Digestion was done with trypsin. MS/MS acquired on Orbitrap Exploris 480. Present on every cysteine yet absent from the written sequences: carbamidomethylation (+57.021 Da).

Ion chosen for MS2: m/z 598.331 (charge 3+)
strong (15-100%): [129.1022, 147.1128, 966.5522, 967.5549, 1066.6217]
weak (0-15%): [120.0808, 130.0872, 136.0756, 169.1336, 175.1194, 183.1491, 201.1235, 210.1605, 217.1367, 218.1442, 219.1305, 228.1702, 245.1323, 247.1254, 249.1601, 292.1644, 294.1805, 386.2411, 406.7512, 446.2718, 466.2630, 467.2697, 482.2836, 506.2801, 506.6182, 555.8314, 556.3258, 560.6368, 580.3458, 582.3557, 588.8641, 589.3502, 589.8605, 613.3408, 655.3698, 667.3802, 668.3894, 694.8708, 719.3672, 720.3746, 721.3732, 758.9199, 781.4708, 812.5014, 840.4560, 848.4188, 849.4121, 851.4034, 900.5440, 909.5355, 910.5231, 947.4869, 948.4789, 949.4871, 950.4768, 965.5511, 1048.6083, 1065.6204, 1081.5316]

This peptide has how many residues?
Its length is 15 residues.

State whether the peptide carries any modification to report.
Yes, report deamidation on N5.

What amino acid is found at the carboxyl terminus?
Lysine (K)

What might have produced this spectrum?
- LYKYN[Deamidated]CVIRPVPAAK 0.95

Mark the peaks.
y1-H2O: 129.1022
y1-NH3: 130.0872
immonium Y: 136.0756
y1: 147.1128
y2-NH3: 201.1235
a2: 249.1601
y4: 386.2411
y13 3+: 506.2801
y13 3+ iso1: 506.6182
y10 2+: 555.8314
y14 3+: 560.6368
y6: 582.3557
y11 2+: 613.3408
y12 2+: 694.8708
y13 2+: 758.9199
y14 2+: 840.4560